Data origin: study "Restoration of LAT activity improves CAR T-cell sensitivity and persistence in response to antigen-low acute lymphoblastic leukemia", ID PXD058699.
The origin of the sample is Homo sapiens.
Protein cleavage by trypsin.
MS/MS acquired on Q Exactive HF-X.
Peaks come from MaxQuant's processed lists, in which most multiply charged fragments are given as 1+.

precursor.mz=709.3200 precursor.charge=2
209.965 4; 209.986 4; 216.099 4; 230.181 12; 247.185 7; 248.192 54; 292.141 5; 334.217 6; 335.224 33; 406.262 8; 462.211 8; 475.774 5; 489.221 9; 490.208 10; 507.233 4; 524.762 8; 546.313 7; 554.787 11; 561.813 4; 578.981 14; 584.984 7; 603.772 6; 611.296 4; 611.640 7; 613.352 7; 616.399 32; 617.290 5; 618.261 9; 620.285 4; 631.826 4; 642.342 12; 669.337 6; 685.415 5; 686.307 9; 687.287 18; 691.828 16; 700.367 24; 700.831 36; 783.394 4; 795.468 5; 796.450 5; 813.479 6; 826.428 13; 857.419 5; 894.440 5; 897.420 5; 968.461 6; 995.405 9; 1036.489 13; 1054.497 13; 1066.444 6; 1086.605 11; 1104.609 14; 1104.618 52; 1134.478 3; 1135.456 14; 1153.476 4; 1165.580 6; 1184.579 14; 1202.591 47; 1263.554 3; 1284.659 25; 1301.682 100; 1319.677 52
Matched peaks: y3 +GPR(+6) = 335.224, y6 +GGP = 546.313, y8 +PG = 700.367, y13 2+ = 603.772, y14 +G = 1263.554, y10-H3PO4 = 826.428, y13-H3PO4 2+ = 554.787, y14-H3PO4 = 1165.580, y15-H3PO4 2+ = 631.826, b8-H3PO4 = 620.285
Best candidate: GPGPGQGS(ph)PGGGPGPR(+6) (confidence 0.90)
Modifications: phosphorylation on S8 and a heavy SILAC label on R16
Formula: C49[13C]6H87N20O22P
Monoisotopic mass: 1416.6243 Da
Error: +0.8 ppm
Protein match: Probable tRNA (uracil-O(2)-)-methyltransferase (TRMT44, Q8IYL2)
Location: 71-86
Organism: Homo sapiens
Precursor neutral mass: 1416.625 Da